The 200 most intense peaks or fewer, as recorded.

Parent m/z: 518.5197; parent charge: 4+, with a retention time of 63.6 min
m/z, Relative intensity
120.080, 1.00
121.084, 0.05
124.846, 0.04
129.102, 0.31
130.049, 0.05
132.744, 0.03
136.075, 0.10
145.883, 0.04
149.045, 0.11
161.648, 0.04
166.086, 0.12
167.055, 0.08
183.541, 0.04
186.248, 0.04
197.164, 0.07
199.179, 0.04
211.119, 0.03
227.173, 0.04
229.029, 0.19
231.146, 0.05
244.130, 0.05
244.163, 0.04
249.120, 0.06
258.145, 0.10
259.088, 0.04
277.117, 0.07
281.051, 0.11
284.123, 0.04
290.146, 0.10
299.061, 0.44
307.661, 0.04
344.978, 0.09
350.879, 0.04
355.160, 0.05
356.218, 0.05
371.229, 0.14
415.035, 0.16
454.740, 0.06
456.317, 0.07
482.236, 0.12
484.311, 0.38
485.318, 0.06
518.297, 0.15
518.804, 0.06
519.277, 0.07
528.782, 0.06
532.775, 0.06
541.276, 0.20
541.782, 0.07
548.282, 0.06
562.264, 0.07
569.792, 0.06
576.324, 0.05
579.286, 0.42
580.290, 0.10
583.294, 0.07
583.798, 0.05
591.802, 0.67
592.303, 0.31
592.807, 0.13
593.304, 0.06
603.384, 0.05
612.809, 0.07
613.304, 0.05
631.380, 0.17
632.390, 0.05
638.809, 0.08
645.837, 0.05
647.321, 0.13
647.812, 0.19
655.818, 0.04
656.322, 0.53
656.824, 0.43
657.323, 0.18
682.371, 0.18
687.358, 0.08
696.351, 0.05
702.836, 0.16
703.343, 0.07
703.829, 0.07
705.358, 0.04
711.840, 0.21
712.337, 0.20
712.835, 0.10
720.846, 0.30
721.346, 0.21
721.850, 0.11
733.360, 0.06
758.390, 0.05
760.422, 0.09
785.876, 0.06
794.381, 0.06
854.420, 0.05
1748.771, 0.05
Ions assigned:
mz,ion
482.236,y4
579.286,y5
290.146,y5^2
854.420,y7
541.276,y9^2
591.802,y10^2
656.322,y11^2
720.846,y12^2
794.381,y13^2
258.145,b2
371.229,b3
484.311,b4
631.380,b5
760.422,b6
562.264,y5-NH3
583.294,y10-NH3^2
647.321,y11-H2O^2
647.812,y11-NH3^2
711.840,y12-H2O^2
785.876,y13-NH3^2
456.317,a4
603.384,a5
199.179,internal-LI-CO
227.173,internal-LI
277.117,internal-FE
356.218,internal-ELI
120.080,immonium F
136.075,immonium Y
121.084,immonium F iso1
485.318,b4 iso1
541.782,y9^2 iso1
580.290,y5 iso1
583.798,y10-NH3^2 iso1
592.303,y10^2 iso1
592.807,y10^2 iso2
593.304,y10^2 iso3
656.824,y11^2 iso1
657.323,y11^2 iso2
712.337,y12-H2O^2 iso1
712.835,y12-H2O^2 iso2
721.346,y12^2 iso1
721.850,y12^2 iso2
Possible identities:
- KELIFEETARFQPGYRS - 99%
Mods: none; Formula: C94H143N25O28; Theoretical neutral mass: 2070.0534 Da; Precursor mass error: -1.8 ppm; Bonds covered: 10 of 16; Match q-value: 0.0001; Protein's organism: Homo sapiens; Neutral mass: 2070.050 Da

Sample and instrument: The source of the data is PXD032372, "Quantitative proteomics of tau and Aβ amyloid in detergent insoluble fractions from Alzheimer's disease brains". The sample is from Homo sapiens. Sample conditions: material: frontal cortex; clinical group: Alzheimer's disease. Proteolysis: Lys-N. The spectra come from Orbitrap Eclipse, and fragmentation was by HCD.